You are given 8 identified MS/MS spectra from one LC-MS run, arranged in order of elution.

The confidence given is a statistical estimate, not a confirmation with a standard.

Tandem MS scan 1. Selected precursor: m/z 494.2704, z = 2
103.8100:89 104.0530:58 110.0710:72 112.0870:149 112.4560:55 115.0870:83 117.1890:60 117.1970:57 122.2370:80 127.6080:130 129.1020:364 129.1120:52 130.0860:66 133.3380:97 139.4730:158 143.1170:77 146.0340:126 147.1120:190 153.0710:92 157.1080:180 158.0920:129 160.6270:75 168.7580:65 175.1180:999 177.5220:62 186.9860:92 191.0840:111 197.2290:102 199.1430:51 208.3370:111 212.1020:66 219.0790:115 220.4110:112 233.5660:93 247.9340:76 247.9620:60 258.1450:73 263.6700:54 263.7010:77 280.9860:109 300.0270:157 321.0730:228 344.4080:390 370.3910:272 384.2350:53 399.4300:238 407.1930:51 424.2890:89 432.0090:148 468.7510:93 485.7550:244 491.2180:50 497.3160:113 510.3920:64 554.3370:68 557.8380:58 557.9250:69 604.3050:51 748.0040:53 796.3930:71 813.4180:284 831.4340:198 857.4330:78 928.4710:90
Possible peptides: {"RNLLGSGDR": 0.99}
Modified residues: none; Share of listed intensity explained: 34%; Order not shown by the fragments: N2-L3, S6-D8
Fragment assignments:
175.1180 → y(1)
491.2180 → y(5)
604.3050 → y(6)
831.4340 → y(8)
384.2350 → b(3)
497.3160 → b(4)
554.3370 → b(5)
813.4180 → b(8)
157.1080 → y(1)-H2O
158.0920 → y(1)-NH3
796.3930 → b(8)-NH3
129.1120 → a(1)
485.7550 → precursor-NH3++
258.1450 → int. LGS
112.0870 → R-NH3 immonium

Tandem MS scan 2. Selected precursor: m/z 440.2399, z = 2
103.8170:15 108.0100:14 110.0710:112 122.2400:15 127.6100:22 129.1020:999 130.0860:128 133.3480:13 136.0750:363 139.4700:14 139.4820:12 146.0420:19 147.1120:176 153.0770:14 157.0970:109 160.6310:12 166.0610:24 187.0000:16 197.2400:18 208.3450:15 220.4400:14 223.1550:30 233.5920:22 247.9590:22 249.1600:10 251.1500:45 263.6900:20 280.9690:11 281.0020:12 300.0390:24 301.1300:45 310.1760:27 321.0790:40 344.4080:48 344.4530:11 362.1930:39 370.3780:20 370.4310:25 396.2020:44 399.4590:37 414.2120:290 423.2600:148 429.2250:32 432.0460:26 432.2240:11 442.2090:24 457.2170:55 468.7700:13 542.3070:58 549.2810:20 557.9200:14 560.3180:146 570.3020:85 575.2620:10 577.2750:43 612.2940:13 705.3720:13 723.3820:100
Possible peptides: {"GVYHLYK": 0.99}
Modified residues: none; Share of listed intensity explained: 81%; Order not shown by the fragments: G1-V2
Fragment assignments:
147.1120 → y(1)
310.1760 → y(2)
423.2600 → y(3)
560.3180 → y(4)
723.3820 → y(5)
362.1930 → y(5)++
157.0970 → b(2)
457.2170 → b(4)
570.3020 → b(5)
130.0860 → y(1)-NH3
542.3070 → y(4)-H2O
129.1020 → a(2)
429.2250 → a(4)
223.1550 → int. HL-CO
251.1500 → int. HL
301.1300 → int. YH
414.2120 → int. YHL
577.2750 → int. YHLY
110.0710 → H immonium
136.0750 → Y immonium

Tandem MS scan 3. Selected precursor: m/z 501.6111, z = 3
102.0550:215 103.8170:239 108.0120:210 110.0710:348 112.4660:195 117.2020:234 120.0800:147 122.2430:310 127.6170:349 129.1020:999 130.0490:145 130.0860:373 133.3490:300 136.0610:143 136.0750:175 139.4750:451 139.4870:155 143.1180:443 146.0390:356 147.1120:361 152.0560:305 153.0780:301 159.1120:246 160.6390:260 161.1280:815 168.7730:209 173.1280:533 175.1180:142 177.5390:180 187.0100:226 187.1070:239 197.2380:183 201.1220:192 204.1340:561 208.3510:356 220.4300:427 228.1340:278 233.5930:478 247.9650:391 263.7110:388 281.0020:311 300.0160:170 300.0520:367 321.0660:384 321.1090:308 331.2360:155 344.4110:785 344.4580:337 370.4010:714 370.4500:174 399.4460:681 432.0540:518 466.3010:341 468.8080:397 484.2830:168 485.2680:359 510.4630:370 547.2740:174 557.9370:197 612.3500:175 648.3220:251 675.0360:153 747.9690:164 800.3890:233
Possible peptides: {"ETIRQKVTDVEGK": 0.90}
Modified residues: none; Share of listed intensity explained: 15%; Order not shown by the fragments: E1-V7, D9-E11
Fragment assignments:
147.1120 → y(1)
204.1340 → y(2)
547.2740 → y(5)
648.3220 → y(6)
129.1020 → y(1)-H2O
130.0860 → y(1)-NH3
187.1070 → y(2)-NH3
102.0550 → a(1)

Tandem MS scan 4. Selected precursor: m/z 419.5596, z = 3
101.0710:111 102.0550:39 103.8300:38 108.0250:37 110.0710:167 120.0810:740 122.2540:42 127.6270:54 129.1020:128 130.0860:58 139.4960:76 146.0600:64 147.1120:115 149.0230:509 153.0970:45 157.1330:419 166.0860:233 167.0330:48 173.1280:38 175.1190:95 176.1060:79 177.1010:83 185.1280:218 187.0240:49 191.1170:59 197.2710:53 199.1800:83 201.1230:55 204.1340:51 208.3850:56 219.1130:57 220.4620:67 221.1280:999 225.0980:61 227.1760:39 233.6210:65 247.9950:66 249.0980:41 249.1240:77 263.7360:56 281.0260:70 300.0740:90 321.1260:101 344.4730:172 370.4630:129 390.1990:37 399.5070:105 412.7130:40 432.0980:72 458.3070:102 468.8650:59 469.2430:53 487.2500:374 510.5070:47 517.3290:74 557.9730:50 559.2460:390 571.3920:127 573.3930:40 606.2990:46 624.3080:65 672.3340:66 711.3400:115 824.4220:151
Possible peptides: {"TFAIISHPDAGK": 0.99}
Modified residues: none; Share of listed intensity explained: 41%; Order not shown by the fragments: T1-F2, A3-I4, D9-A10
Fragment assignments:
147.1120 → y(1)
204.1340 → y(2)
390.1990 → y(4)
487.2500 → y(5)
624.3080 → y(6)
711.3400 → y(7)
824.4220 → y(8)
412.7130 → y(8)++
249.1240 → b(2)
129.1020 → y(1)-H2O
130.0860 → y(1)-NH3
469.2430 → y(5)-H2O
606.2990 → y(6)-H2O
221.1280 → a(2)
110.0710 → H immonium
120.0810 → F immonium

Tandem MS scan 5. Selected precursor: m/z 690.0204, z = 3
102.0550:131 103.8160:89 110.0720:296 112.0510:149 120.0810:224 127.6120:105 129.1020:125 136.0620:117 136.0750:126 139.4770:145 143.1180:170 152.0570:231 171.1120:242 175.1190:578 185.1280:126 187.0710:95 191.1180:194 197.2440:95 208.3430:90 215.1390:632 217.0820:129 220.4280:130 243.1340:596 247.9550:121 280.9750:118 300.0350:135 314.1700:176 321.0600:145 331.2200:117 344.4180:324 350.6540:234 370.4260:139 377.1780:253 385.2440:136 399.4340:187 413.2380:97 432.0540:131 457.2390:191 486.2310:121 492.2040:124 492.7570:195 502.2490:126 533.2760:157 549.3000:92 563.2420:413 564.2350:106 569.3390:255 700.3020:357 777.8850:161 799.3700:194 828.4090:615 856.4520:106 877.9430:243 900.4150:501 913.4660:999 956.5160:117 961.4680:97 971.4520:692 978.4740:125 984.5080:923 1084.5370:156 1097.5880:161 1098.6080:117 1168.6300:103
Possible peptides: {"RIEAVTGEGAIATVHADSDR": 0.99}
Modified residues: none; Share of listed intensity explained: 66%; Order not shown by the fragments: R1-V5, T6-E8, S18-D19
Fragment assignments:
175.1190 → y(1)
377.1780 → y(3)
492.2040 → y(4)
563.2420 → y(5)
700.3020 → y(6)
350.6540 → y(6)++
799.3700 → y(7)
900.4150 → y(8)
971.4520 → y(9)
486.2310 → y(9)++
1084.5370 → y(10)
569.3390 → b(5)
856.4520 → b(8)
913.4660 → b(9)
457.2390 → b(9)++
984.5080 → b(10)
492.7570 → b(10)++
1097.5880 → b(11)
549.3000 → b(11)++
1168.6300 → b(12)
191.1180 → b(3)-H2O++
956.5160 → a(10)
143.1180 → int. AV-CO
171.1120 → int. AV
185.1280 → int. AI
187.0710 → int. GE
215.1390 → int. IE-CO
243.1340 → int. IE
314.1700 → int. IEA
385.2440 → int. IATV
413.2380 → int. IEAV
102.0550 → E immonium
110.0720 → H immonium

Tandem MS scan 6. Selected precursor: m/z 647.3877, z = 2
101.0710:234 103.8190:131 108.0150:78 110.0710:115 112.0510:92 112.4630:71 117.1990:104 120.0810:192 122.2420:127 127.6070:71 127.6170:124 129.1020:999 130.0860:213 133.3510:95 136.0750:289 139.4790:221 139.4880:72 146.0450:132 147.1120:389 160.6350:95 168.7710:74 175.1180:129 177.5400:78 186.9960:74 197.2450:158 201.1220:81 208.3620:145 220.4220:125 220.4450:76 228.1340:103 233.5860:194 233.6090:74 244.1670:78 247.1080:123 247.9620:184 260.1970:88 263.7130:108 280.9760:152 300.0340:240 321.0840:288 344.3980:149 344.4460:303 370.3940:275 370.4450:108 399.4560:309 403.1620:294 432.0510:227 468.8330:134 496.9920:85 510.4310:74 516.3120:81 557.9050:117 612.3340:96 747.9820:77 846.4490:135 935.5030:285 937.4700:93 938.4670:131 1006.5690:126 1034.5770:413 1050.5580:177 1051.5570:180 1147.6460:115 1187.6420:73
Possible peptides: {"VYRVAFQAVIK": 0.90}
Modified residues: none; Share of listed intensity explained: 33%; Order not shown by the fragments: V1-Y2, R3-A8
Fragment assignments:
147.1120 → y(1)
260.1970 → y(2)
516.3120 → y(9)++
935.5030 → b(8)
1034.5770 → b(9)
1147.6460 → b(10)
129.1020 → y(1)-H2O
130.0860 → y(1)-NH3
846.4490 → b(7)-H2O
101.0710 → Q immonium
120.0810 → F immonium
136.0750 → Y immonium

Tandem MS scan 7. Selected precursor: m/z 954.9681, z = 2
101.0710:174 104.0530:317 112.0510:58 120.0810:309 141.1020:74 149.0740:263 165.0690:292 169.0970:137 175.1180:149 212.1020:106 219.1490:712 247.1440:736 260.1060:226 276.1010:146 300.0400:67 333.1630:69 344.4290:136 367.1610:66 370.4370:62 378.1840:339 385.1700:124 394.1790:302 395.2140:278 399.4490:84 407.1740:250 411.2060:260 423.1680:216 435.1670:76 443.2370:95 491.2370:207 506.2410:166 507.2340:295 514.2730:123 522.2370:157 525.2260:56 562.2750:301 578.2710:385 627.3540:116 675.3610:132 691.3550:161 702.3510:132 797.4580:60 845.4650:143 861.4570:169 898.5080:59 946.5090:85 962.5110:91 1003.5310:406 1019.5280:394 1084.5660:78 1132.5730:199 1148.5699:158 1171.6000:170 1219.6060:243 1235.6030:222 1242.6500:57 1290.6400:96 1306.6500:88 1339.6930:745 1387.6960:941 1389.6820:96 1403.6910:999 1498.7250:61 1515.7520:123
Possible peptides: {"VFM[+15.9949]QPASEGTGIIAGGAMR": 0.85, "VFMQPASEGTGIIAGGAM[+15.9949]R": 0.10}
Modified residues: oxidation on M3; Share of listed intensity explained: 48%; Order not shown by the fragments: V1-F2, G11-I12, G15-M18
Fragment assignments for the first candidate:
175.1180 → y(1)
491.2370 → y(5)
562.2750 → y(6)
675.3610 → y(7)
845.4650 → y(9)
946.5090 → y(10)
1003.5310 → y(11)
1132.5730 → y(12)
1219.6060 → y(13)
1290.6400 → y(14)
1387.6960 → y(15)
1515.7520 → y(16)
247.1440 → b(2)
394.1790 → b(3)
522.2370 → b(4)
1498.7250 → y(16)-NH3
219.1490 → a(2)
141.1020 → int. PA-CO
169.0970 → int. PA
260.1060 → int. GAM
276.1010 → int. M[+15.9949]Q
385.1700 → int. PASE
423.1680 → int. FM[+15.9949]Q
101.0710 → Q immonium
104.0530 → M immonium
120.0810 → F immonium

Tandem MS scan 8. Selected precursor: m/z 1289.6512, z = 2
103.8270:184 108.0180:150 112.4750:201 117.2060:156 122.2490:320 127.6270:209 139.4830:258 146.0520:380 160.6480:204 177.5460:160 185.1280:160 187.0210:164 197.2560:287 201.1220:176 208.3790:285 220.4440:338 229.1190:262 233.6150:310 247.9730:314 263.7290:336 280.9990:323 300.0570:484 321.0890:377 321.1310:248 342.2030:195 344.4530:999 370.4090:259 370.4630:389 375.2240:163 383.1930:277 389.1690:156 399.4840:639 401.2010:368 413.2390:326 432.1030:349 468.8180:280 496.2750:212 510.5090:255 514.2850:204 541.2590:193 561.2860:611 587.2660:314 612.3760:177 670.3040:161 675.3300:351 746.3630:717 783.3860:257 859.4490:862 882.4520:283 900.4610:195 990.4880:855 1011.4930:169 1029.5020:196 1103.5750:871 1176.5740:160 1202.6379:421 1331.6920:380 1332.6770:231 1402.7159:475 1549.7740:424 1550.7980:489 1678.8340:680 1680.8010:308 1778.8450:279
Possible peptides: {"LDIATGETVEFAEVLMIANGEEVK": 0.99}
Modified residues: none; Share of listed intensity explained: 47%; Order not shown by the fragments: L1-D2, G6-V9, G20-E21, E22-K24
Fragment assignments:
375.2240 → y(3)
561.2860 → y(5)
675.3300 → y(6)
746.3630 → y(7)
859.4490 → y(8)
990.4880 → y(9)
1103.5750 → y(10)
1202.6379 → y(11)
1331.6920 → y(12)
1402.7159 → y(13)
1549.7740 → y(14)
1678.8340 → y(15)
229.1190 → b(2)
342.2030 → b(3)
413.2390 → b(4)
514.2850 → b(5)
900.4610 → b(9)
1029.5020 → b(10)
1176.5740 → b(11)
496.2750 → b(5)-H2O
783.3860 → b(8)-H2O
882.4520 → b(9)-H2O
1011.4930 → b(10)-H2O
201.1220 → a(2)
185.1280 → int. IA
401.2010 → int. DIAT

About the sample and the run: Experimental condition: material: cell-free expression reaction (PURE system); time: 16 h at 37 °C; extract: tryptic digest. enzyme=trypsin. Data were collected on Q Exactive.